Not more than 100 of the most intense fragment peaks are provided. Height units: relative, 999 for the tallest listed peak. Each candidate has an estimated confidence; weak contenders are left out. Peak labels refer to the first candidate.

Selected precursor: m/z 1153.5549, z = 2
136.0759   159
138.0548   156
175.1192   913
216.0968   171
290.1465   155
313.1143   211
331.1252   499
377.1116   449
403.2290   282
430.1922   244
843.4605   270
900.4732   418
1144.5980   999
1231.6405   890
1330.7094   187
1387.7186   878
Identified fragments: y1 175.12; y2 290.15; y3 403.23; y7 843.46; y8 900.47; y10 1144.60; y11 1231.64; y12 1330.71; y13 1387.72; b3 216.10; b4 331.13; b5 430.19; b4-H2O 313.11; int. NM(+15.99)D 377.11
ID: SGADVNM(+15.99)DIGVSPFGPETIIDR, probability 99%
Formula: C98H156N26O36S; Calculated mass: 2305.0896 Da; Explained intensity: 95%; Bonds covered: 12 of 21; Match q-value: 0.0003; Source protein: Low-density lipoprotein receptor-related protein 2 (Lrp2, A2ARV4); Neutral mass: 2305.095 Da; Residues the ladder does not order: S1-A3, N6-I9, P13-F14, P16-I19

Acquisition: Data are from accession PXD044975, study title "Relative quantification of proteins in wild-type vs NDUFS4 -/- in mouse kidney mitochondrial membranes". The analysed material came from Mus musculus. The sample: material: kidney mitochondrial membranes; genotype: wild type; health: healthy; time: age 4-5 weeks. The peptides result from digestion with trypsin. Mass spectrometer: Q Exactive HF. Fragmentation method: HCD.